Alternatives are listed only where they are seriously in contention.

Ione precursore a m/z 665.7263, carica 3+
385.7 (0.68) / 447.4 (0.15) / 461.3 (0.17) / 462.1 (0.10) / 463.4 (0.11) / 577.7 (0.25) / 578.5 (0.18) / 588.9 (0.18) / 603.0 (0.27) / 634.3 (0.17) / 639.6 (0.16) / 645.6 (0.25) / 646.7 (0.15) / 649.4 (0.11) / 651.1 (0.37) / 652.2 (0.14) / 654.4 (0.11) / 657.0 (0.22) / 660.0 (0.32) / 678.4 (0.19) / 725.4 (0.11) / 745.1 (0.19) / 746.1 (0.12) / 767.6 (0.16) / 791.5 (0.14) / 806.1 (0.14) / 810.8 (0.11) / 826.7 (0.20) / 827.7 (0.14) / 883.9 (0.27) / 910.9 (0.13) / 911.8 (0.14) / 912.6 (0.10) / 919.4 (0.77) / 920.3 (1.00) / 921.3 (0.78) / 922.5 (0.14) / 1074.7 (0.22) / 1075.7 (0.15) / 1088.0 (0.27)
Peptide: (tmt)-NYGK(tmt)PWLTNSK(tmt), 99%
Modifications: a TMT 6/10/11-plex tag on the N-terminus, a TMT 6/10/11-plex tag on K4 and a TMT 6/10/11-plex tag on K11; Mass error: +0.6 ppm; Intensity explained: 18%; Bonds covered: 7 of 10; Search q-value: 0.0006; Organism: Homo sapiens; Residues whose order the peaks leave open: G3-K4, P5-W6, T8-N9
Ions assigned: 603.0 [b6 2+]; 1074.7 [y7]; 826.7 [y10 2+]; 678.4 [y4]; 745.1 [y9 2+]; 461.3 [b4 2+]; 1075.7 [y7 isotope]; 791.5 [y5]; 463.4 [y2]; 810.8 [b10 2+]

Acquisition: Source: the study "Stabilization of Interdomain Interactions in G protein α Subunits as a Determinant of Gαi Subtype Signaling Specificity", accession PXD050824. Material from Homo sapiens was analysed. Enzyme used for proteolysis: trypsin. Instrument used: Orbitrap Fusion. Fragmentation used: CID. MS2 resolution: low (0.5 m/z tolerance).